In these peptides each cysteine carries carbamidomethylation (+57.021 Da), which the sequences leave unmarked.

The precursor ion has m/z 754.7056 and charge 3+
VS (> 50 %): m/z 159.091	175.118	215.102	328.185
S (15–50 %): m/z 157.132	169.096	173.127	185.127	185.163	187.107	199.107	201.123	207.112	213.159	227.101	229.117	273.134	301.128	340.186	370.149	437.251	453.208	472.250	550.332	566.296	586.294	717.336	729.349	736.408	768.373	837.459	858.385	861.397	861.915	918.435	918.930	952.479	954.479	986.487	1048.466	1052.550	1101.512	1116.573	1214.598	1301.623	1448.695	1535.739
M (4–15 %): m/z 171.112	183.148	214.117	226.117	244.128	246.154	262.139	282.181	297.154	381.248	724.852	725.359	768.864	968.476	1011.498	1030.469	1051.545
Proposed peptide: VDLVNWSFSIDKEYLYDR
Assignment confidence: 99%
Mods: none; Molecular formula: C105H152N24O32; Theoretical neutral mass: 2261.1004 Da; Precursor mass error: -2.4 ppm; Explained intensity: 63%; Bond coverage: 15 of 17; Protein: Peptidase C14 caspase domain-containing protein (NITMOv2_3684, A0A0K2GGK9); Residues: 114-131; Order taken from the database: V1-D2, Y16-D17
Matched peaks: {"immonium W": 159.091, "internal SI-CO": 173.127, "y_1": 175.118, "internal LV-CO": 185.163, "a_2": 187.107, "internal SI": 201.123, "internal LV": 213.159, "internal VN": 214.117, "b_2": 215.102, "internal DL": 229.117, "internal DK": 244.128, "internal NW-CO": 273.134, "internal NW": 301.128, "b_3": 328.185, "y_3": 453.208, "y_4": 566.296, "y_11++": 724.852, "y_11++ iso1": 725.359, "y_5": 729.349, "y_12++": 768.373, "y_6": 858.385, "y_13++": 861.397, "y_14++": 918.435, "y_14++ iso1": 918.930, "y_7-H2O": 968.476, "y_7": 986.487, "y_8": 1101.512, "y_9": 1214.598, "y_10": 1301.623, "y_11": 1448.695, "y_12": 1535.739}

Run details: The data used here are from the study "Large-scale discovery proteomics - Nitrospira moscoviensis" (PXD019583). The specimen is from Nitrospira moscoviensis. Recorded for this sample: run type: fraction series; strain: M-1; genome: NZ_CP011801.1; material: cells; medium: NOB mineral salts medium with nitrite; setting: membrane bioreactor, steady state; extract: soluble protein fraction, high pH reversed-phase fractionated; fraction: high pH fraction 6. Enzymatic digestion was performed using trypsin. Mass spectrometer used: Q Exactive.